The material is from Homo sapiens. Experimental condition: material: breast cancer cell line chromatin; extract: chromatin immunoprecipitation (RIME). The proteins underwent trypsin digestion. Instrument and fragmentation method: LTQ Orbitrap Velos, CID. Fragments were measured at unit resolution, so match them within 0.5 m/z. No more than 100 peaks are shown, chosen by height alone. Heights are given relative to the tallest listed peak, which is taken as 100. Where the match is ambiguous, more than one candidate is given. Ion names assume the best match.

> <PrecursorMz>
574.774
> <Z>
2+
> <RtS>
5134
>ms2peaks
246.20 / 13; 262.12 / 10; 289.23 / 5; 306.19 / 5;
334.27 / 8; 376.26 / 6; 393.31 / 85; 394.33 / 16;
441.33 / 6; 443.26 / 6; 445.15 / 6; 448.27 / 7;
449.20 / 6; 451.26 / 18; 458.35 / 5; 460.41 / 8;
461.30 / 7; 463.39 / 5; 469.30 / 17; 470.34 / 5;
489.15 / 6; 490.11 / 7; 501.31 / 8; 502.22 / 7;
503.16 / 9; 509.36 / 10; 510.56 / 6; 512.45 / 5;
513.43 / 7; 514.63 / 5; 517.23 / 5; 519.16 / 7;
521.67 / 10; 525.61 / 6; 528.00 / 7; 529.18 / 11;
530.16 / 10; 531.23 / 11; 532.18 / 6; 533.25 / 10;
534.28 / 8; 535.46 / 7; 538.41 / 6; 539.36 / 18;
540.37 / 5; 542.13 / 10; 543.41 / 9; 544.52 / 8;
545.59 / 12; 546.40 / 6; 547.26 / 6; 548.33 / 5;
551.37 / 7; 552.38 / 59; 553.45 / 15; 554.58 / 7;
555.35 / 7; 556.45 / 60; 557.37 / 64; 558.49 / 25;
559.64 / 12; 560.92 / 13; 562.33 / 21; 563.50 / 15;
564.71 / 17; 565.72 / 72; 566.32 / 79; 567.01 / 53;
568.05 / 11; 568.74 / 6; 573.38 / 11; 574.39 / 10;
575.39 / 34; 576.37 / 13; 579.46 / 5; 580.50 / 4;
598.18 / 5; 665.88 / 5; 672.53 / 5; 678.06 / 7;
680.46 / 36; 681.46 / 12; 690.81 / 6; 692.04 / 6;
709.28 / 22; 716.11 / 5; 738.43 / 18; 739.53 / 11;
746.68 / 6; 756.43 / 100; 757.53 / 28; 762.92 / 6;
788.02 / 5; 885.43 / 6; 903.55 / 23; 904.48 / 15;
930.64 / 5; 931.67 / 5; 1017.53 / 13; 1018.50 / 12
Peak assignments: 246.20 y2; 306.19 b3; 376.26 y3-NH3; 393.31 y3; 394.33 y3 M+1; 441.33 a4; 451.26 b4-H2O; 469.30 b4; 470.34 b4 M+1; 552.38 b5-H2O; 553.45 b5-H2O M+1; 562.33 y4-NH3; 565.72 p-H2O++; 579.46 y4; 680.46 y5; 681.46 y5 M+1; 738.43 b6-H2O; 756.43 b6; 757.53 b6 M+1; 885.43 b7-H2O; 903.55 b7; 904.48 b7 M+1; 1017.53 b8
First choice: AFSYTWFNL - 0.99
Modified residues: none | Matched intensity: 40% | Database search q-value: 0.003 | Protein match: Nuclear factor 1 X-type (NFIX, Q14938) | Neutral mass: 1147.533 Da | Cleavage: one end was not made by the enzyme